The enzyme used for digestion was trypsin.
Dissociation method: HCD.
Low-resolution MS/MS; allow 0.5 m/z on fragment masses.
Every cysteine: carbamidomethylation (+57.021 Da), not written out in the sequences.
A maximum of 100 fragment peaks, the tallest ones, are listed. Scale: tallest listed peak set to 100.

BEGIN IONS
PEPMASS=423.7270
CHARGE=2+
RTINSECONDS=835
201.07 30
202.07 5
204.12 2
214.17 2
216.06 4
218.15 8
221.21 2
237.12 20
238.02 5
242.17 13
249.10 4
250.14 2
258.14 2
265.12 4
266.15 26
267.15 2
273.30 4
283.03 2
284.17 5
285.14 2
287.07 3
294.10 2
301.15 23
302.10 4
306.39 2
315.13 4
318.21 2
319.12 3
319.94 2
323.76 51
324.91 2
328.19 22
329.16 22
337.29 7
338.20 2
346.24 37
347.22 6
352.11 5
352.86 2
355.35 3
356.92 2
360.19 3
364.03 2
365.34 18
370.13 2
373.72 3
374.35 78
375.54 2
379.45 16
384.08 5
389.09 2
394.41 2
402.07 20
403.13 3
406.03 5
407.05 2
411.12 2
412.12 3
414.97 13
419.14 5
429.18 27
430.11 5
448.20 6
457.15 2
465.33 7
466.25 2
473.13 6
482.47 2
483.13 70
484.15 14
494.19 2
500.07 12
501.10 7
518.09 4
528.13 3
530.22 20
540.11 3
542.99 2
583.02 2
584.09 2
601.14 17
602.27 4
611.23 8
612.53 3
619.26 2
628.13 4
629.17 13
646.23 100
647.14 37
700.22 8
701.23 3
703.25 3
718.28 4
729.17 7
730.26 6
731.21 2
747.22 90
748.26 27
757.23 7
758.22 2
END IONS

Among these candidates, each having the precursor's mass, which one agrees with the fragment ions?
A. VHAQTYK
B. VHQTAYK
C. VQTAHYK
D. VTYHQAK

Option: D; peptide: VTYHQAK. Matched b and y ions by option: 6 for A, 7 for B, 6 for C and 14 for D.

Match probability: 99%
Identified fragments: y(2) at 218.15; y(3) at 346.24; y(4) at 483.13; y(5) at 646.23; y(5)++ at 323.76; y(6) at 747.22; y(6)++ at 374.35; b(2) at 201.07; b(5) at 629.17; b(6) at 700.22; y(3)-H2O at 328.19; y(3)-NH3 at 329.16; b(5)-H2O at 611.23; y(4)++ or b(4)-H2O++ at 242.17; y(4) M+1 at 484.15; y(5) M+1 at 647.14; b(6) M+1 at 701.23; y(6) M+1 at 748.26